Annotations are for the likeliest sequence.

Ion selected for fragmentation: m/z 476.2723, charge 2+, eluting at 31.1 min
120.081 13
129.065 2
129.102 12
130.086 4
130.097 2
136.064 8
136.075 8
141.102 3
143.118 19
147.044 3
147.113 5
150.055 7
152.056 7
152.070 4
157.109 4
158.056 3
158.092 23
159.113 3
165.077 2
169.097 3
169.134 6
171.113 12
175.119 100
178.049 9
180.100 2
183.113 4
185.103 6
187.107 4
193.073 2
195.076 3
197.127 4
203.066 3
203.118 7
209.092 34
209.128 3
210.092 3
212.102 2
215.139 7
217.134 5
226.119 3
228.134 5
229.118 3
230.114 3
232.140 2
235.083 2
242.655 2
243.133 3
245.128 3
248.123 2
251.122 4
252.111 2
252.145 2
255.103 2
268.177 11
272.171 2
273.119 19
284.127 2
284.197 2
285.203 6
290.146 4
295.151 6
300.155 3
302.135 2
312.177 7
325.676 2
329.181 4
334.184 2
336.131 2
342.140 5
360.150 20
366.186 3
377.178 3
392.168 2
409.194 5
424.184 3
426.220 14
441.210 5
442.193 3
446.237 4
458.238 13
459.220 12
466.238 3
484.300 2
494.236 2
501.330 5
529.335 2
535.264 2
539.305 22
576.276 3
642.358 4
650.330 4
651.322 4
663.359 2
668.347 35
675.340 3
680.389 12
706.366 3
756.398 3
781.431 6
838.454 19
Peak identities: 175.119 is y_1, 312.177 is y_2, 426.220 is y_3, 539.305 is y_4, 668.347 is y_5, 781.431 is y_6, 838.454 is y_7, 171.113 is b_2, 284.197 is b_3, 157.109 is y_1-18, 158.092 is y_1-17, 295.151 is y_2-17, 409.194 is y_3-17, 651.322 is y_5-17, 325.676 is y_5-18(2+), 143.118 is a_2, 215.139 is internal-IE-28, 228.134 is internal-IN, 243.133 is internal-IE, 252.111 is internal-NH, 300.155 is internal-GIE, 494.236 is internal-EINH
Likeliest peptide: LGIEINHR
Confidence in the match: 0.99
Alternative assignments: none
Modifications: none
Elemental formula: C41H70N14O12
Calculated mass: 950.5298 Da
Matched intensity: 44%
Backbone bonds with an ion: 7 of 7
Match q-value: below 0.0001
Source protein: PhoH-like protein (PMI0446, B4EV27)
Protein's organism: Proteus mirabilis
Stretches of unproven order: none

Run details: Species listed for the study: Candida albicans and Proteus mirabilis HI4320. Experimental condition: strain: HI4320; medium: KBM cell culture medium; treatment: none (unconditioned medium); time: 5 h. Proteins were cut into peptides with trypsin. The measurements were made on Q Exactive HF.